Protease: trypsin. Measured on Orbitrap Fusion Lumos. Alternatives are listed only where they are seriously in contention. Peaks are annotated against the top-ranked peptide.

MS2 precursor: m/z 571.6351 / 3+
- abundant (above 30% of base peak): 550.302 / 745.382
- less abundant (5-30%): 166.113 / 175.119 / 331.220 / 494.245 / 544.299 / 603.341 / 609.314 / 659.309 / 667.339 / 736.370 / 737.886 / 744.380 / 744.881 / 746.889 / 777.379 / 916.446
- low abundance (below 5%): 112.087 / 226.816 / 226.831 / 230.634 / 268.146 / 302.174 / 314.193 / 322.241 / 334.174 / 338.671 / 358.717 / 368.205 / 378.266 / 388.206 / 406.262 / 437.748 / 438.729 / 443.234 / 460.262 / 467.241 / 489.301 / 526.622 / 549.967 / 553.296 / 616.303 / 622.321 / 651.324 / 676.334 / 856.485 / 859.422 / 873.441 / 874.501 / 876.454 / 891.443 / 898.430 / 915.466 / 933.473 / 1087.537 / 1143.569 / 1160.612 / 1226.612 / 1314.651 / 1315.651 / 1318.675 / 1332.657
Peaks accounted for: 112.087 is imm. R-NH3 | 166.113 is y2++ | 175.119 is y1 | 230.634 is y3++ | 314.193 is y2-NH3 | 331.220 is y2 | 338.671 is y5++ | 378.266 is a1 | 388.206 is y6++ | 406.262 is b1 | 438.729 is y7++ | 443.234 is y3-NH3 | 460.262 is y3 | 467.241 is y8++ | 489.301 is b2-CH4SO | 550.302 is precursor-CH4SO+++ | 553.296 is b2 | 603.341 is b3-CH4SO | 659.309 is y5-NH3 | 667.339 is b3 | 676.334 is y5 | 859.422 is y7-NH3 | 876.454 is y7 | 915.466 is y8-H2O | 916.446 is y8-NH3 | 933.473 is y8 | 1143.569 is y10-NH3 | 1318.675 is b10-CH4SO
Proposed peptide: (tmtpro)-TM(ox)NLGTVSEERR (99%)
Elemental formula: C63[13C]7H122N20[15N]2O25S
Calculated monoisotopic mass: 1711.8848 Da
Precursor mass error: -0.8 ppm
Intensity explained: 52%
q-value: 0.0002
Residues the ladder does not order: S8-E9